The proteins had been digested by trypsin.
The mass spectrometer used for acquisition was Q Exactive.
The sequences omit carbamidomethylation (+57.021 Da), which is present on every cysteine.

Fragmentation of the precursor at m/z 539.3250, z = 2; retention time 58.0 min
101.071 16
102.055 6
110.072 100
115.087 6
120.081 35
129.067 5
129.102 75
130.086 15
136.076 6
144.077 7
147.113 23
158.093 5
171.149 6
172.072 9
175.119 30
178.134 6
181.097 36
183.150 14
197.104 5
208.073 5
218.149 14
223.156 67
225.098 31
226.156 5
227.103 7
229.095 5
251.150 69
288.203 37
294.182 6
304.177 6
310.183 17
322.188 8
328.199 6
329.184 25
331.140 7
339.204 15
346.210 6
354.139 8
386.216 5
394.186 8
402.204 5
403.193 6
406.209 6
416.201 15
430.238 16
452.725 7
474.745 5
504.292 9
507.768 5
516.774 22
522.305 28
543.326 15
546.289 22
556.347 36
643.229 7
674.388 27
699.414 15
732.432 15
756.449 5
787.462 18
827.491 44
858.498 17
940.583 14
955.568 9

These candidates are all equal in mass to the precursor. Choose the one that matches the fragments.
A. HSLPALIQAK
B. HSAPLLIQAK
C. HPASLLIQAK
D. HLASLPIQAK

D (HLASLPIQAK). Count of matched b and y ions: 7 for A, 7 for B, 6 for C and 11 for D.

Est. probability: 99%
Fragment assignments:
| m/z | ion |
|---|---|
| 147.113 | y1 |
| 218.149 | y2 |
| 346.210 | y3 |
| 556.347 | y5 |
| 827.491 | y8 |
| 940.583 | y9 |
| 251.150 | b2 |
| 322.188 | b3 |
| 522.305 | b5 |
| 310.183 | b6++ |
| 732.432 | b7 |
| 129.102 | y1-H2O |
| 130.086 | y1-NH3 |
| 328.199 | y3-H2O |
| 329.184 | y3-NH3 |
| 304.177 | b3-H2O |
| 504.292 | b5-H2O |
| 223.156 | a2 |
| 339.204 | internal PIQ |
| 101.071 | imm. Q |
| 110.072 | imm. H |